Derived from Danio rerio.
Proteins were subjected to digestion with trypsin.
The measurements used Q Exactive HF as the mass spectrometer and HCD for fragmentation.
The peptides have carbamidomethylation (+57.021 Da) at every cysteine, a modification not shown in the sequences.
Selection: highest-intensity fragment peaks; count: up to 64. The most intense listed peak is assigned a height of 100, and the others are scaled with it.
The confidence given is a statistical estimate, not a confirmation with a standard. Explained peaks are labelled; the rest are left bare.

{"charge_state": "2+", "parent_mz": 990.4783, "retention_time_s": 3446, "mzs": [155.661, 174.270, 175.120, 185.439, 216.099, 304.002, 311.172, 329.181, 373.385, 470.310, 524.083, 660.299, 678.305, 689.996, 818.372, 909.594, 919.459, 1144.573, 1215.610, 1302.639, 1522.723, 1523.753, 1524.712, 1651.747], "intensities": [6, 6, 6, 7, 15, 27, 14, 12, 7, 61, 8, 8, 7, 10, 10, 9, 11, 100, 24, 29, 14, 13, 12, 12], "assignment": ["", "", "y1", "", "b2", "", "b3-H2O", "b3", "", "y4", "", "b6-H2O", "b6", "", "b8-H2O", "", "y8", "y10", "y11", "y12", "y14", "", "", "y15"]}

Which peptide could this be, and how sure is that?
#1 NTIEGYSAPQGNYDPVVR (high)

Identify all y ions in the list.
y1, y4, y8, y10, y11, y12, y14 and y15.

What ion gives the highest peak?
The peak at m/z 1144.573 comes from y10, that is, the last 10 residues (PQGNYDPVVR), charge 1+.